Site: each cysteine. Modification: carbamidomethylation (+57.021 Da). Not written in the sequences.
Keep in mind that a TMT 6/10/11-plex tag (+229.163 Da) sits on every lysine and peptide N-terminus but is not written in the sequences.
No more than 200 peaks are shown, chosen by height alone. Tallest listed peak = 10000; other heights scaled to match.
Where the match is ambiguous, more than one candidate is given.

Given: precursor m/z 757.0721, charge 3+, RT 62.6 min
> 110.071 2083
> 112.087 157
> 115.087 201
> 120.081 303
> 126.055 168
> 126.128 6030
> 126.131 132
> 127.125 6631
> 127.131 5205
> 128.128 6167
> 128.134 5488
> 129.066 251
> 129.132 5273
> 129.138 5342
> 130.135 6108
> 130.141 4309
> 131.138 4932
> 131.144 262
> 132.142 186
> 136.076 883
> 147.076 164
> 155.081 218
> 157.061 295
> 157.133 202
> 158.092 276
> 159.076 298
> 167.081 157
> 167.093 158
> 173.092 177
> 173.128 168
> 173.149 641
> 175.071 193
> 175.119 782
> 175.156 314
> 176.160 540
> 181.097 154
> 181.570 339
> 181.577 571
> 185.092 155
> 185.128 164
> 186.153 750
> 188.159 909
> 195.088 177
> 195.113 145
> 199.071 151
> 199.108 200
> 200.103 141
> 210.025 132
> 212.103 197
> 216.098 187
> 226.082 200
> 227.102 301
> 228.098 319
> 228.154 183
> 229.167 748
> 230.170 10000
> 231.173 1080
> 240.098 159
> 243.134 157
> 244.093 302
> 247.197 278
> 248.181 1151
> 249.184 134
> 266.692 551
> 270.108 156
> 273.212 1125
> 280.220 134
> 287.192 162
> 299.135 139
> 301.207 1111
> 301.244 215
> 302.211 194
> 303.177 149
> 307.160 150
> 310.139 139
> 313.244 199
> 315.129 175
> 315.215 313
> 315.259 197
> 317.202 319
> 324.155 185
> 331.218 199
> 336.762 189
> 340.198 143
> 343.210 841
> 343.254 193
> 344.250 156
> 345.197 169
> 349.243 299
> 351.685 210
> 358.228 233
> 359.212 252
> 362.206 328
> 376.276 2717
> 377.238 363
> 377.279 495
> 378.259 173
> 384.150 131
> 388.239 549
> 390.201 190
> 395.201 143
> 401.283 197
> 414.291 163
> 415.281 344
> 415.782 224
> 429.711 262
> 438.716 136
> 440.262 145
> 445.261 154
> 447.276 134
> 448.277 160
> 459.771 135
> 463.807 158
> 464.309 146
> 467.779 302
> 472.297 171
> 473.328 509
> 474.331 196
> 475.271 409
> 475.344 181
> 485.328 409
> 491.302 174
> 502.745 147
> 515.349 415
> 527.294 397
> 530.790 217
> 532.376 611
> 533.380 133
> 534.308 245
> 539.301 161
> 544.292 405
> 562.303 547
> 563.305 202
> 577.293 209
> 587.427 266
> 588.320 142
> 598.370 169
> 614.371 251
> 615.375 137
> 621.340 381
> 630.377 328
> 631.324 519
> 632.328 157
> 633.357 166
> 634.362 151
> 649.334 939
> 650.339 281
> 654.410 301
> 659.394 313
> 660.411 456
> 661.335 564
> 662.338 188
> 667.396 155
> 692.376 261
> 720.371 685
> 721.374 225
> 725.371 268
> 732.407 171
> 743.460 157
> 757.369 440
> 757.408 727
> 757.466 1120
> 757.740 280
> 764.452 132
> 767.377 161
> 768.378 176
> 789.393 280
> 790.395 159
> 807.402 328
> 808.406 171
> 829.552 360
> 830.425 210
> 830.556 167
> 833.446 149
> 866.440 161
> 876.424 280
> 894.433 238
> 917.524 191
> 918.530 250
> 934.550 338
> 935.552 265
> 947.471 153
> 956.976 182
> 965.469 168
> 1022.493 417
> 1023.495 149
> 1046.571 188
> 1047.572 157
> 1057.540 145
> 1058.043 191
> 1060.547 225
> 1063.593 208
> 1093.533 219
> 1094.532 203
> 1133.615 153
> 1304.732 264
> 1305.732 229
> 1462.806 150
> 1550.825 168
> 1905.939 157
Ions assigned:
mz,ion
376.276,y1
532.376,y2
266.692,y2^2+
934.550,y6
467.779,y6^2+
1063.593,y7
1304.732,y10
1462.806,y12
301.207,b1
388.239,b2
475.271,b3
562.303,b4
649.334,b5
720.371,b6
807.402,b7
894.433,b8
965.469,b9
1022.493,b10
1093.533,b11
947.471,b18^2+
515.349,y2-NH3
630.377,y3-NH3
743.460,y4-NH3
917.524,y6-NH3
1046.571,y7-NH3
544.292,b4-H2O
631.324,b5-H2O
789.393,b7-H2O
876.424,b8-H2O
273.212,a1
447.276,a3
534.308,a4
621.340,a5
692.376,a6
866.440,a8
200.103,internal-AGA
216.098,internal-SAG
112.087,imm. R-NH3
230.170,intact tag
126.128,reporter
126.131,reporter
127.125,reporter
127.131,reporter
128.128,reporter
128.134,reporter
129.132,reporter
129.138,reporter
130.135,reporter
130.141,reporter
131.138,reporter
131.144,reporter
132.142,reporter iso1
231.173,intact tag iso1
302.211,b1 iso1
377.279,y1 iso1
533.380,y2 iso1
563.305,b4 iso1
632.328,b5-H2O iso1
650.339,b5 iso1
721.374,b6 iso1
790.395,b7-H2O iso1
808.406,b7 iso1
935.552,y6 iso1
1023.495,b10 iso1
1047.572,y7-NH3 iso1
1094.532,b11 iso1
1305.732,y10 iso1
Matches: {"ASSSSASSAGALESSLDRK": "very high"}
Elemental formula: C87[13C]8H163N25[15N]2O36
Calculated monoisotopic mass: 2268.1963 Da
Error: -0.8 ppm
Cleavages seen: 15 of 18
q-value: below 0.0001
Protein match: Regulation of nuclear pre-mRNA domain-containing protein 2 (Rprd2, Q6NXI6)
Taxon: Mus musculus

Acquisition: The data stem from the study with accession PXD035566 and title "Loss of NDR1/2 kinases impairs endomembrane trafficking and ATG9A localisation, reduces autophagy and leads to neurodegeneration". Organism: Mus musculus. Sample details: strain: C57BL/6J background; material: hippocampus; time: postnatal day 20; extract: total proteome (phospho-enrichment flow-through), high-pH reversed-phase fraction; tmt mix: 5 control and 5 Ndr1/2 double knockout hippocampi; fraction: high-pH fraction 4. The proteins had been digested by trypsin. The measurements used Orbitrap Eclipse as the mass spectrometer and HCD for fragmentation.